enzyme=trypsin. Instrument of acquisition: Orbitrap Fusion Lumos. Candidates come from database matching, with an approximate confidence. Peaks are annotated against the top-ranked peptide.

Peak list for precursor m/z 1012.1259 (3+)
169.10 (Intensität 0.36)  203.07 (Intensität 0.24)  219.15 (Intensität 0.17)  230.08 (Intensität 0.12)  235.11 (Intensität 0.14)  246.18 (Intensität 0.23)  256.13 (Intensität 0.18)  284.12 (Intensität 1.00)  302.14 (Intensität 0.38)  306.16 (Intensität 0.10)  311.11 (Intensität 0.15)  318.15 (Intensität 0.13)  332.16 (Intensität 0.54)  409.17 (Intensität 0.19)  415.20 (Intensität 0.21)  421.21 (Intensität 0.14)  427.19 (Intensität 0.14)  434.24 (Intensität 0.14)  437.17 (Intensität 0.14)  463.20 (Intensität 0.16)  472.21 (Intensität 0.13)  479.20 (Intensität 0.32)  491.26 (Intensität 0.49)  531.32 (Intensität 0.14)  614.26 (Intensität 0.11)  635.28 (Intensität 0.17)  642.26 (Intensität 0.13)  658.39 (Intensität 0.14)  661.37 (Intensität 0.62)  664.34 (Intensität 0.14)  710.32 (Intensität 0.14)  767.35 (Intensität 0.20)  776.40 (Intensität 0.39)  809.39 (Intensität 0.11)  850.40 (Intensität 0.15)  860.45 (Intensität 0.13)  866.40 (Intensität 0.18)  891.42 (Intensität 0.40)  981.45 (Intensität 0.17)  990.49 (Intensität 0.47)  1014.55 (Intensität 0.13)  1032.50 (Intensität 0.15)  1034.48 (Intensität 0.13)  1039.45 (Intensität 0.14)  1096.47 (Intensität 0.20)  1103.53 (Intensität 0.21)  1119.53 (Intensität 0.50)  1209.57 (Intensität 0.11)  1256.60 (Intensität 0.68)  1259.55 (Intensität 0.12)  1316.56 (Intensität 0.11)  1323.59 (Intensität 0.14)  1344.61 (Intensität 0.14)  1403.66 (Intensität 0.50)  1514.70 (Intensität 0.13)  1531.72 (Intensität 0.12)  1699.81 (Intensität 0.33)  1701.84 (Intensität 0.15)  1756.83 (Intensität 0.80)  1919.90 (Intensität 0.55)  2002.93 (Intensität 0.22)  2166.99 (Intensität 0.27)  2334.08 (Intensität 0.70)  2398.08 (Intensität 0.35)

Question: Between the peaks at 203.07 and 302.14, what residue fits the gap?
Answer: Between the peaks lies a gap of 99.07, matching valine (V), for which the residue mass is 99.07.

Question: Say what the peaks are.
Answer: y2 = 246.18, y4 = 434.24, y5 = 491.26, y7 = 661.37, y8 = 776.40, y9 = 891.42, y10 = 990.49, y11 = 1119.53, y12 = 1256.60, y13 = 1403.66, y14 = 1531.72, y16 = 1699.81, y17 = 1756.83, y18 = 1919.90, y22 = 2398.08, b2 = 203.07, b3 = 302.14, y14-17 = 1514.70, y19-64 = 2002.93, y22-64 = 2334.08, b3-18 = 284.12, int(PA) = 169.10, int(FS) = 235.11, int(YM[Oxidation]) = 311.11, int(YGP) = 318.15, int(PAY) = 332.16, int(SVFS) = 421.21, int(PAYM[Oxidation]) = 479.20, int(PAYM[Oxidation]Y) = 642.26, int(PAQFHE) = 710.32

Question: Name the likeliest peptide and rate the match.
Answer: N[Deamidated]SVFSTPAYM[Oxidation]YGPAQFHEVDDGIGGMVK
Match confidence: 90%
Runners-up: none in contention

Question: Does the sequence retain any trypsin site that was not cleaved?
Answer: Zero missed sites.

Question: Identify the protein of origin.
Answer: DJ-1/PfpI domain-containing protein (g.25156, A0A1B6FG62, Cuerna arida), residues 117 to 144.

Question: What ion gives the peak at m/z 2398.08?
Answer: The peak at m/z 2398.08 is y22: the last 22 residues (PAYMYGPAQFHEVDDGIGGMVK), charge 1+.